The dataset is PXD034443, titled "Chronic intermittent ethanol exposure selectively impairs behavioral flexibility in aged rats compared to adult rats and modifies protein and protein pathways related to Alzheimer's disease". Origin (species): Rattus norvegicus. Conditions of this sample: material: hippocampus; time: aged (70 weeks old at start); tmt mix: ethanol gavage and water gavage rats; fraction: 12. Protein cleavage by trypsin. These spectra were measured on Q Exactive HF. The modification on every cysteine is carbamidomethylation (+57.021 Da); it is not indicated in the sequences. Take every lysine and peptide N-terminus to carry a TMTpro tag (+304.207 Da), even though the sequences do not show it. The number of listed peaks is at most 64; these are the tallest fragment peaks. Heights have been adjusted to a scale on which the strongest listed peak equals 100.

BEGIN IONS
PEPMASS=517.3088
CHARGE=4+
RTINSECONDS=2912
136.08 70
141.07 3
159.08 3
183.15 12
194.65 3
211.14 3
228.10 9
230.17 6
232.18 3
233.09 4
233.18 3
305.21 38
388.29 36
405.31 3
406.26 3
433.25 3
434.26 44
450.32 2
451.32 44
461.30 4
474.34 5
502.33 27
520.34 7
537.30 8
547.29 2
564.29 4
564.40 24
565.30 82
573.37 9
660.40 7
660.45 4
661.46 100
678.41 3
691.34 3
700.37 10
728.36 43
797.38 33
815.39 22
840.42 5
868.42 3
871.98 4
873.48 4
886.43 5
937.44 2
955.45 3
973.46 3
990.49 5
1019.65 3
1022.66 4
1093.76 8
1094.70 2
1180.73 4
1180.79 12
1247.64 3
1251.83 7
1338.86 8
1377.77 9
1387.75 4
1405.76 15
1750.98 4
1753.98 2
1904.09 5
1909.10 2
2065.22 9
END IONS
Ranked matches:
1. EMYSASKPLK	99%
Modifications: only the fixed ones; Elemental formula: C75[13C]21H159N15[15N]6O25S; Calculated mass: 2065.2063 Da; Precursor error: -0.1 ppm; Intensity explained: 80%; Backbone bonds with an ion: 9 of 9; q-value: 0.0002; Species: Rattus norvegicus; Measured neutral mass: 2065.206 Da
Peak identities: {"451.32": "y1", "564.40": "y2", "661.46": "y3", "1093.76": "y4", "1180.79": "y5", "1251.83": "y6", "1338.86": "y7", "434.26": "b1", "565.30": "b2", "728.36": "b3", "815.39": "b4", "886.43": "b5", "973.46": "b6", "1405.76": "b7", "547.29": "b2-H2O", "797.38": "b4-H2O", "868.42": "b5-H2O", "955.45": "b6-H2O", "1387.75": "b7-H2O", "406.26": "a1", "537.30": "a2", "700.37": "a3", "1377.77": "a7", "141.07": "internal SA-H2O", "159.08": "internal SA", "183.15": "internal PL-CO", "211.14": "internal PL", "502.33": "internal SK-H2O", "520.34": "internal SK", "678.41": "internal SASK", "136.08": "imm. Y", "305.21": "intact tag"}